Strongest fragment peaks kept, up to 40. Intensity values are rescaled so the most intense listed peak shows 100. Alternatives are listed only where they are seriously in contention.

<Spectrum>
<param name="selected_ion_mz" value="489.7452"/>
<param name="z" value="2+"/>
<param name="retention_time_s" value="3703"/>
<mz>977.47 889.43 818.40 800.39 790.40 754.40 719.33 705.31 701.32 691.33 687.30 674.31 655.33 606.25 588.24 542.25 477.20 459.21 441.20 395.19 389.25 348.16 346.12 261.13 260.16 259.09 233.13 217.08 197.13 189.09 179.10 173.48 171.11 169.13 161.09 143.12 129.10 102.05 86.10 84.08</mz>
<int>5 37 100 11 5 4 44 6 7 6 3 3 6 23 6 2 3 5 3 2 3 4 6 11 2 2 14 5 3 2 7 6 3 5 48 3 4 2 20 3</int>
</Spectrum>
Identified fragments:
y2 +AA 161.09
y3 +V 260.16
b2 +M(ox)I 261.13
b3 +S 348.16
b4 +E 477.20
b5 +E 606.25
b6 +L 719.33
b7 +V 818.40
b8 +A 889.43
b2-CH4SO 197.13
b5-CH4SO 542.25
b5-H2O 588.24
b6-CH4SO 655.33
b6-H2O 701.32
b7-CH4SO 754.40
b7-H2O 800.39
a2 233.13
a6 691.33
internal VA-CO 143.12
internal VA 171.11
internal SE-CO 189.09
internal SE 217.08
internal EE 259.09
internal SEE 346.12
internal ISEE 459.21
L/I immonium 86.10
E immonium 102.05
Leading candidate: M(ox)ISEELVAA (prob. 0.99)
Modifications: oxidation on M1; Chemical formula: C41H71N9O16S; Monoisotopic mass: 977.4739 Da; Precursor error: +1.9 ppm; Bonds covered: 7 of 8; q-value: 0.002; From protein: Leucine-rich repeat and WD repeat-containing protein 1 (LRWD1, Q9UFC0); Location: 194-202; Precursor neutral mass: 977.476 Da; Stretches of unproven order: M1-I2

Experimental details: Sampled organism(s): Homo sapiens. Sample details: run type: fraction series; strain: SK-N-MC expressing HLA-A*02:01; material: cells; health: Ewing sarcoma; treatment: untreated; extract: HLA class I peptides (bb7.2 immunoprecipitation); fraction: 9. No enzymatic digestion preceded the measurement of these peptides. Run on Orbitrap Fusion.